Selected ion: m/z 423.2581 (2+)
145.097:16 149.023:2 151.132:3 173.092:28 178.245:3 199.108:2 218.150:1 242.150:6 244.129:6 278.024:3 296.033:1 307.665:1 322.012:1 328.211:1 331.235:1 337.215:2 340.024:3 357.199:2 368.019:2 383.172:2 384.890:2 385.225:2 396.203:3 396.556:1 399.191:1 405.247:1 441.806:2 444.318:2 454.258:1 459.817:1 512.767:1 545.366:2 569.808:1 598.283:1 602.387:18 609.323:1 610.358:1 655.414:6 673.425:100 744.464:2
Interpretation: TAAGTLIAK
Probability correct: 99%
Not ruled out: -
PTMs: none | Molecular formula: C37H68N10O12 | Theoretical neutral mass: 844.5018 Da | Explained intensity: 80% | Bonds covered: 7 of 8 | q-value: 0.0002 | From protein: Rho GTPase-activating protein 45 (ARHGAP45, Q92619) | Location: 178-186 | Precursor neutral mass: 844.502 Da | Residues the ladder does not order: A8-K9
Peaks accounted for:
673.425  y7
173.092  b2
602.387  y6
145.097  a2
244.129  b3
655.414  y7-H2O
545.366  y5
444.318  y4
744.464  y8
337.215  y7++
610.358  b7-H2O
328.211  y7-H2O++
331.235  y3
218.150  y2

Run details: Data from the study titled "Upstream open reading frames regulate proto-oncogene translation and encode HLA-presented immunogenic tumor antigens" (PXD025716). Species: Homo sapiens. Immunopeptidome study searching for HLA class I ligands derived from upstream open reading frames (uORFs) in malignant and benign tissues to find tumor-associated antigens. This deposit holds only benign CD34-enriched hematopoietic progenitor cells from five donors, each measured in 3 to 5 technical replicate injections. No protease was added before measurement. These are CID spectra.